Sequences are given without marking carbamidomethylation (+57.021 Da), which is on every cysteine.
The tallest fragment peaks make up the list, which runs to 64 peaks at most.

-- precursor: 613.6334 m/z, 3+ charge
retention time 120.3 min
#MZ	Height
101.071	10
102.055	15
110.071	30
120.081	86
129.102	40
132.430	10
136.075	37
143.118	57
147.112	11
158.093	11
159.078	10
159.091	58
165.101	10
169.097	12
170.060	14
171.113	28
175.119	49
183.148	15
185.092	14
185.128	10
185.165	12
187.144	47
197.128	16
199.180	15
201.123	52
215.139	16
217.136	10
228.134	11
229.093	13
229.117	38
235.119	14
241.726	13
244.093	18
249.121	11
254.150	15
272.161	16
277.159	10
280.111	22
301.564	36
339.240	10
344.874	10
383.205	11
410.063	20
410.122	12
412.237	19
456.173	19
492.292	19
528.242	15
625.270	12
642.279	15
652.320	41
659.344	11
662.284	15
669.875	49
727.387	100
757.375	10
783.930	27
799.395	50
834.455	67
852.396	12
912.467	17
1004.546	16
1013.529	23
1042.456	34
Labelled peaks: {"175.119": "y1", "492.292": "y4", "652.320": "y5", "799.395": "y6", "912.467": "y7", "1013.529": "y8", "229.117": "b2", "528.242": "b5", "642.279": "b6", "158.093": "y1-NH3", "625.270": "b6-NH3", "201.123": "a2", "102.055": "Imm-E", "120.081": "Imm-F"}
Best hit: VENNANPSTIFCFAVR
Confidence: 99%
Modifications: only the fixed ones
Chemical formula: C80H123N23O25S
Calculated mass: 1837.8781 Da
Error: +0.1 ppm
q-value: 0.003
Observed mass: 1837.878 Da
Order not shown by the fragments: V1-E2, N3-A5, P7-S8, F13-V15

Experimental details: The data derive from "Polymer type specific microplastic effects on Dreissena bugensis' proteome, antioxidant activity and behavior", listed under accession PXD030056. The sample is from Dreissena rostriformis bugensis. The sample: material: digestive gland. Proteolysis was carried out with trypsin. MS used: Q Exactive HF-X.